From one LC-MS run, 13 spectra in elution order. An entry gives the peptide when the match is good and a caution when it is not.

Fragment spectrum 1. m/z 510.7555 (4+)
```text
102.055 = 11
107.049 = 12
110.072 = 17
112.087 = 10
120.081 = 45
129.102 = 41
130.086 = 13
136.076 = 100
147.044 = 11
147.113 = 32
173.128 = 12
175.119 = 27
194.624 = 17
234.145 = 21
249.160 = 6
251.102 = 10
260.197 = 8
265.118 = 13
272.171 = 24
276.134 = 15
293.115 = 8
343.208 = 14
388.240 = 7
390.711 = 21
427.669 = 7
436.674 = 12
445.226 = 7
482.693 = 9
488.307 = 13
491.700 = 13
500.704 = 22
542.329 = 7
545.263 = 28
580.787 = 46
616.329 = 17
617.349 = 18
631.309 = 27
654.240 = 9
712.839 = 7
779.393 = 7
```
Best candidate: KGSITEYTAAEEKEDGRR (prob. 0.90)
Peak annotations:
102.055 → imm(E)
112.087 → imm(R-NH3)
130.086 → y3^3+
136.076 → imm(Y)
175.119 → y1
194.624 → y3^2+
265.118 → YT internal
293.115 → EY internal
388.240 → y3
445.226 → y7^2+
545.263 → y9^2+
580.787 → y10^2+
616.329 → b6
631.309 → y11^2+
712.839 → y12^2+
779.393 → b7

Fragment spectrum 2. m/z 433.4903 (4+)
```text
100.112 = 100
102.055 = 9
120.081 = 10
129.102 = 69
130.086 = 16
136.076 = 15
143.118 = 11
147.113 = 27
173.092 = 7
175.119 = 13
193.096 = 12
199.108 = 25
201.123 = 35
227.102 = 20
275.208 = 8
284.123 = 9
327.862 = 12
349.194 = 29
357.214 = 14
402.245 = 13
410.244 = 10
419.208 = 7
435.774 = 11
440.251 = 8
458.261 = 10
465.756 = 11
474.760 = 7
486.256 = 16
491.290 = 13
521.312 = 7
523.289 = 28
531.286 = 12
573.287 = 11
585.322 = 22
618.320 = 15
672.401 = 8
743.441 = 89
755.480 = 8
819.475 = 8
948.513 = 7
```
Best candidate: DLKEVTPEGLQM[+15.9949]VKK (prob. 0.99)
Peak annotations:
102.055 → imm(E)
129.102 → y1-H2O
130.086 → y1-NH3
147.113 → y1
201.123 → a2
275.208 → y2
284.123 → PEG internal
349.194 → y9^3+
357.214 → b3
410.244 → y7^2+
458.261 → a4
465.756 → y8-H2O^2+
474.760 → y8^2+
486.256 → b4
491.290 → y9-CH4SO^2+
521.312 → y4
523.289 → y9^2+
585.322 → b5
755.480 → y7-CH4SO
819.475 → y7
948.513 → y8

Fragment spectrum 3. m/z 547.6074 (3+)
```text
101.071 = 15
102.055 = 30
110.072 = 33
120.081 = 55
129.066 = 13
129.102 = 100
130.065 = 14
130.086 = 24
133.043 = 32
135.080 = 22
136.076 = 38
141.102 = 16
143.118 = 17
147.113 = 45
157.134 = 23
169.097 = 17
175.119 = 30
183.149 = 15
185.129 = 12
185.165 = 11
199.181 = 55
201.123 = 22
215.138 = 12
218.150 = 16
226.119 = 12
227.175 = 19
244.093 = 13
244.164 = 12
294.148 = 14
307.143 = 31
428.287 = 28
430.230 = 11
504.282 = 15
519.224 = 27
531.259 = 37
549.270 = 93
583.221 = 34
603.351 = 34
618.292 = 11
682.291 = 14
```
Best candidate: DKLFVINEVC[+57.0215]EM[+15.9949]K (prob. 0.99)
Peak annotations:
102.055 → imm(E)
120.081 → imm(F)
129.102 → y1-H2O
130.086 → y1-NH3
133.043 → imm(C(cam))
147.113 → y1
226.119 → b2-H2O
294.148 → y2
504.282 → b4
519.224 → y4-CH4SO
583.221 → y4
603.351 → b5
618.292 → y5-CH4SO
682.291 → y5

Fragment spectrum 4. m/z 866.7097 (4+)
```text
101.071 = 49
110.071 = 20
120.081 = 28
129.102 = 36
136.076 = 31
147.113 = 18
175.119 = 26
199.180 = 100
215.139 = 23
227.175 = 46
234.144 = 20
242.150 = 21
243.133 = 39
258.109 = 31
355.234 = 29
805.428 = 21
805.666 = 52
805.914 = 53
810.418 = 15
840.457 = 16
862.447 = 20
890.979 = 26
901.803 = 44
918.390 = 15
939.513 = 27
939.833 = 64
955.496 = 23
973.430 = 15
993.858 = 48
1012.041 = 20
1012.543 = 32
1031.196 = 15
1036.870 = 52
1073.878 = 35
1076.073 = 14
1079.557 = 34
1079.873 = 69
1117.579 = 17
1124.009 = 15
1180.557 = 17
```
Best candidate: ILQEYITQEGHKLETGAPRPPATVTNAVSWR at M+1 (prob. 0.85)
Peak annotations:
101.071 → imm(Q)
110.071 → imm(H)
136.076 → imm(Y)
175.119 → y1
199.180 → a2
215.139 → IT internal
227.175 → b2
242.150 → LQ internal
243.133 → LE internal
258.109 → QE internal
355.234 → b3
840.457 → y16^2+
890.979 → y17^2+
901.803 → y25^3+
939.513 → y26^3+
955.496 → y18^2+
993.858 → y27^3+
1012.041 → y19^2+
1012.543 → y19^2+ isotope
1036.870 → y28^3+
1076.073 → y20^2+
1079.557 → y29^3+

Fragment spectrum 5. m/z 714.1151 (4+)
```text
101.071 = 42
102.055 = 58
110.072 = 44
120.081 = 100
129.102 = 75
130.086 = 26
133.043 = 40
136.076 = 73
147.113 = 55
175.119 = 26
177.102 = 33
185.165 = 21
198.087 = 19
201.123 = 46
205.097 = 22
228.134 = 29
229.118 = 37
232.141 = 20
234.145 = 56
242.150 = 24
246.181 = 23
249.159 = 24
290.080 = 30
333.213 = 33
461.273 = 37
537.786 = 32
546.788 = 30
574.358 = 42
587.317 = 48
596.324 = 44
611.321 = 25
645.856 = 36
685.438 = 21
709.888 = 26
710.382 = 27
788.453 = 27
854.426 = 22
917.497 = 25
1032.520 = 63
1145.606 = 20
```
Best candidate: EVVKHPSVESVVQC[+57.0215]EIDEDVIQVSK at M+1 (prob. 0.90)
Peak annotations:
101.071 → imm(Q)
102.055 → a1
110.072 → imm(H)
129.102 → y1-H2O
130.086 → y1-NH3
133.043 → imm(C(cam))
147.113 → y1
201.123 → a2
228.134 → VQ internal
229.118 → b2
234.145 → y2
242.150 → IQ internal
290.080 → C[+57.0215]E internal
333.213 → y3
461.273 → y4
537.786 → b10-H2O^2+
546.788 → b10^2+
574.358 → y5
587.317 → b11-H2O^2+
596.324 → b11^2+
645.856 → b12^2+
709.888 → b13^2+
788.453 → y7
854.426 → b15^2+
917.497 → y8
1032.520 → y9
1145.606 → y10

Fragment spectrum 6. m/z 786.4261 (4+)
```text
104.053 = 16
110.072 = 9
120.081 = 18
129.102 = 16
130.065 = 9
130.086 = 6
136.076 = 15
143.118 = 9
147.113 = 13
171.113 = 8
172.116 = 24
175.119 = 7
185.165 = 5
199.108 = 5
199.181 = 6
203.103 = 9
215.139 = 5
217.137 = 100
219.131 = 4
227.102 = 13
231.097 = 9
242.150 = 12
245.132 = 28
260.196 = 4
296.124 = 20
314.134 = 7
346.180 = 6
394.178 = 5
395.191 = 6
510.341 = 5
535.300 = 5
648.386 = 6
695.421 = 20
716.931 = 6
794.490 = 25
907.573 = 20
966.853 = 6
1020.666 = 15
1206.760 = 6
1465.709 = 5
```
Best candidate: MITEGGVSINHQQVTNPESVLIVGQHILK at M+1 (prob. 0.85)
Peak annotations:
104.053 → imm(M)
110.072 → imm(H)
129.102 → y1-H2O
130.086 → y1-NH3
147.113 → y1
199.108 → PE-CO internal
203.103 → TE-CO internal
215.139 → IT internal
217.137 → a2
227.102 → PE internal
231.097 → TE internal
245.132 → b2
260.196 → y2
296.124 → PES-H2O internal
314.134 → PES internal
346.180 → b3
510.341 → y4
695.421 → y6
716.931 → y13^2+
794.490 → y7
907.573 → y8
1020.666 → y9
1206.760 → y11

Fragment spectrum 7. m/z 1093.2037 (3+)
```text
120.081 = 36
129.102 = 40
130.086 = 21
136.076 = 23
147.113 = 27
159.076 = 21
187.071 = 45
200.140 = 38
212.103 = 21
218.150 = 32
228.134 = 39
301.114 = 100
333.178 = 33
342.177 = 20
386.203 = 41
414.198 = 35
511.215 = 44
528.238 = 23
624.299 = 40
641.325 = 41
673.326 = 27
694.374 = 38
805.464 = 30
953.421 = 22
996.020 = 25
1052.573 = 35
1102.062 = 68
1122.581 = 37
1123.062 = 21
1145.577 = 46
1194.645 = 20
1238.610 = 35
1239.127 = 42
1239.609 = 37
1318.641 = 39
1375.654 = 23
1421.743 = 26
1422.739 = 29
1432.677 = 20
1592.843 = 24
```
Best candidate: GENINIC[+57.0215]WSPDGQTIAVGNKDDVVTFIDAK at M+1 (prob. 0.90)
Peak annotations:
120.081 → imm(F)
129.102 → y1-H2O
130.086 → y1-NH3
147.113 → y1
159.076 → a2
187.071 → b2
200.140 → y2-H2O
218.150 → y2
228.134 → NI internal
301.114 → b3
333.178 → y3
342.177 → NIN internal
386.203 → a4
414.198 → b4
511.215 → b5-NH3
528.238 → b5
624.299 → b6-NH3
641.325 → b6
694.374 → y6
996.020 → y19^2+
1102.062 → y21^2+
1122.581 → y10
1145.577 → y22^2+
1238.610 → y23^2+
1318.641 → y24^2+
1421.743 → y13
1422.739 → y13 isotope

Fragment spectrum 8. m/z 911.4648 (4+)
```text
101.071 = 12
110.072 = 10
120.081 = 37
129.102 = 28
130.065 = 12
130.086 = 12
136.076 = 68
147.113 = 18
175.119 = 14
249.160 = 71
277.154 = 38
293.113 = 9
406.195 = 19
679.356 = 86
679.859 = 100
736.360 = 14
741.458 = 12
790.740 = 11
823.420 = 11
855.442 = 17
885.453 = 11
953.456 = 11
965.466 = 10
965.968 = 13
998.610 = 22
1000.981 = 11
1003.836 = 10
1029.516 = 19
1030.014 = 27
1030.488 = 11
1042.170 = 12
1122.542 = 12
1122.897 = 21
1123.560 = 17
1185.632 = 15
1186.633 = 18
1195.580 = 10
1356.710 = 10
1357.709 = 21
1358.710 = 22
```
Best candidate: LYELDGLREGPIDLGAC[+57.0215]NQDDWISAVRPVIEK at M+1 (prob. 0.90)
Peak annotations:
101.071 → imm(Q)
129.102 → y1-H2O
130.086 → y1-NH3
136.076 → imm(Y)
147.113 → y1
249.160 → a2
277.154 → b2
406.195 → b3
741.458 → y6
885.453 → y15^2+
965.466 → y16^2+
965.968 → y16^2+ isotope
998.610 → y9
1000.981 → y17^2+
1029.516 → y18^2+
1030.014 → y18^2+ isotope
1122.897 → b30^3+
1356.710 → b12
1357.709 → b12 isotope
1358.710 → b12 2nd isotope

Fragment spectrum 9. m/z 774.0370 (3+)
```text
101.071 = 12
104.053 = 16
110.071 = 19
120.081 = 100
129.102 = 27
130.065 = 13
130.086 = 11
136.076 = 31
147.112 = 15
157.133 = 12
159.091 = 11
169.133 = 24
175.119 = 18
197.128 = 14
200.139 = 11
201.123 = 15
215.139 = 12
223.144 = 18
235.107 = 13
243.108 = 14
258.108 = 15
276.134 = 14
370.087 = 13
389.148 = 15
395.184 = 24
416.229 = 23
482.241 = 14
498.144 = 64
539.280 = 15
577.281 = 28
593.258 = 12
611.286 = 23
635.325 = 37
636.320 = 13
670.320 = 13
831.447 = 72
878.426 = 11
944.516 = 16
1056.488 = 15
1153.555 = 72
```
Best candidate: DSGSFVAFQNIPGSELMSSFAK at M+1 (prob. 0.70); or DSGSFVAFQN[+0.9840]IPGSELMSSFAK (prob. 0.10); or DSGSFVAFQ[+0.9840]NIPGSELMSSFAK (prob. 0.05)
Peak annotations, taking the likeliest candidate:
101.071 → imm(Q)
104.053 → imm(M)
120.081 → imm(F)
129.102 → y1-H2O
130.086 → y1-NH3
147.112 → y1
200.139 → y2-H2O
201.123 → y2-NH3
539.280 → y5
577.281 → y11^2+
593.258 → b6
670.320 → y6
1056.488 → y10
1153.555 → y11

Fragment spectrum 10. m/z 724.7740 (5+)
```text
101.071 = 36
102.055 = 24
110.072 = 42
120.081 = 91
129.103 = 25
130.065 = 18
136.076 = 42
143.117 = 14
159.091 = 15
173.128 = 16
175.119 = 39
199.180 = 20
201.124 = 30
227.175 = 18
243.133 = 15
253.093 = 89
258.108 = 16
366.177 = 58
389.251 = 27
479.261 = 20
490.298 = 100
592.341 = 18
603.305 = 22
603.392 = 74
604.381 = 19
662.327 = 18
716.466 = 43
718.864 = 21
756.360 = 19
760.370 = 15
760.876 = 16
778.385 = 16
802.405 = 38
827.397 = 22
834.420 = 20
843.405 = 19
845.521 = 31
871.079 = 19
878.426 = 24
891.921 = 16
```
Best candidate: DHILLFNDAHFLMASLGAHDPQTTQELLTTLR at M+1 (prob. 0.80)
Peak annotations:
101.071 → imm(Q)
102.055 → imm(E)
110.072 → imm(H)
120.081 → imm(F)
173.128 → SL-CO internal
175.119 → y1
199.180 → IL-CO internal
201.124 → SL internal
227.175 → IL internal
243.133 → EL internal
253.093 → b2
258.108 → QE internal
366.177 → b3
389.251 → y3
479.261 → b4
490.298 → y4
592.341 → b5
662.327 → b11^2+
716.466 → y6
718.864 → b12^2+

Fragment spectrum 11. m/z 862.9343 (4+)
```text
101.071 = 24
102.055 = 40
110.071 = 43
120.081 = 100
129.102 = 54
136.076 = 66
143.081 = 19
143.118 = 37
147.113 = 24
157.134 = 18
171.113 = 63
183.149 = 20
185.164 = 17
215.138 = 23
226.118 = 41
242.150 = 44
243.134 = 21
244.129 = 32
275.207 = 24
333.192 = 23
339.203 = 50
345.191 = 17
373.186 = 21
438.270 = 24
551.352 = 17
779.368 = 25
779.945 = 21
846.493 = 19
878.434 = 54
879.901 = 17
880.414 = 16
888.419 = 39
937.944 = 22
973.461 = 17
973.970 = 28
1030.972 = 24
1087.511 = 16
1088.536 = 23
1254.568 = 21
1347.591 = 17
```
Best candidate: AATFPLQVLGFEIDAVNSVQFSNHTGYAHWK at M+1 (prob. 0.85)
Peak annotations:
101.071 → imm(Q)
102.055 → imm(E)
110.071 → imm(H)
120.081 → imm(F)
129.102 → y1-H2O
136.076 → imm(Y)
143.081 → b2
143.118 → LG-CO internal
147.113 → y1
171.113 → LG internal
215.138 → EI-CO internal
226.118 → b3-H2O
242.150 → LQ internal
243.134 → EI internal
244.129 → b3
333.192 → y2
339.203 → PLQ internal
373.186 → b4-H2O
438.270 → PLQV internal
551.352 → PLQVL internal
779.368 → y13-NH3^2+
879.901 → y15-NH3^2+
888.419 → y15^2+
937.944 → y16^2+
973.461 → y17^2+
973.970 → y17^2+ isotope
1030.972 → y18^2+
1087.511 → y19^2+

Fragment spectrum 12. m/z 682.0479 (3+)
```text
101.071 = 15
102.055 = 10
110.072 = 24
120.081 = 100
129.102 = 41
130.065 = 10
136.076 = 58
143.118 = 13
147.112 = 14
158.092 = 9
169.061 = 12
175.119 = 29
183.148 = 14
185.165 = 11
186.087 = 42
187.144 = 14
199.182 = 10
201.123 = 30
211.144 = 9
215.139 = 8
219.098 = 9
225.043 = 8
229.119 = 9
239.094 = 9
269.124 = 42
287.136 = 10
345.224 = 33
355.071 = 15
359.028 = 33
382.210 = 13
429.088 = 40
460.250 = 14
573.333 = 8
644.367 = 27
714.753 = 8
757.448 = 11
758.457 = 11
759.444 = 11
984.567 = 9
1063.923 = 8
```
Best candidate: GQTLPLGFM[+15.9949]VNLLALDGLR (prob. 0.99)
Peak annotations:
101.071 → imm(Q)
120.081 → imm(F)
158.092 → a2
169.061 → b2-NH3
175.119 → y1
183.148 → LP-CO internal
186.087 → b2
187.144 → TL-CO internal
201.123 → LD-CO internal
211.144 → LP internal
215.139 → TL internal
229.119 → LD internal
269.124 → b3-H2O
287.136 → b3
345.224 → y3
382.210 → b4-H2O
460.250 → y4
573.333 → y5
644.367 → y6
757.448 → y7
984.567 → y9

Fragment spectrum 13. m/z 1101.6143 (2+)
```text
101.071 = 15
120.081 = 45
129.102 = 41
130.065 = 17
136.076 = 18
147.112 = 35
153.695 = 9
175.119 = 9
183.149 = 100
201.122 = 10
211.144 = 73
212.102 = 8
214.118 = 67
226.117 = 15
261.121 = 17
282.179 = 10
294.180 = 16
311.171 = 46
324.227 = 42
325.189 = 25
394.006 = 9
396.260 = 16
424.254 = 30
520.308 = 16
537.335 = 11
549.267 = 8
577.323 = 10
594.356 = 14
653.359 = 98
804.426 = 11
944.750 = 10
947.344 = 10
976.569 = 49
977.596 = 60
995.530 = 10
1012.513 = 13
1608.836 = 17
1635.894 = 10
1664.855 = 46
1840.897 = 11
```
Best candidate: VNPILGPQMFQPILPYVFK at M+1 (prob. 0.90)
Peak annotations:
101.071 → imm(Q)
120.081 → imm(F)
129.102 → y1-H2O
136.076 → imm(Y)
147.112 → y1
183.149 → PI-CO internal
211.144 → PI internal
212.102 → NP internal
214.118 → b2
226.117 → PQ internal
261.121 → PY internal
294.180 → y2
311.171 → b3
324.227 → PIL internal
396.260 → a4
424.254 → b4
520.308 → b5-NH3
537.335 → b5
577.323 → b6-NH3
594.356 → b6
653.359 → y5
804.426 → y13^2+
976.569 → y8
1664.855 → y14

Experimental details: The sample was sourced from Homo sapiens. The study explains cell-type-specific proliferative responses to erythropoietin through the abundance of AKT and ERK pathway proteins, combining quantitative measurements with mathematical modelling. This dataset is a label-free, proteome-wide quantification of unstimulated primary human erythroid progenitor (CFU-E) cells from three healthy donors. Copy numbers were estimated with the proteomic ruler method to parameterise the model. Sample details: strain: primary erythroid progenitor (CFU-E) cells; material: whole cell lysate; clinical group: healthy donor; treatment: unstimulated, growth factor deprived; method: label-free LC-MS/MS, Q Exactive. Protein cleavage by trypsin. The method of fragmentation was HCD.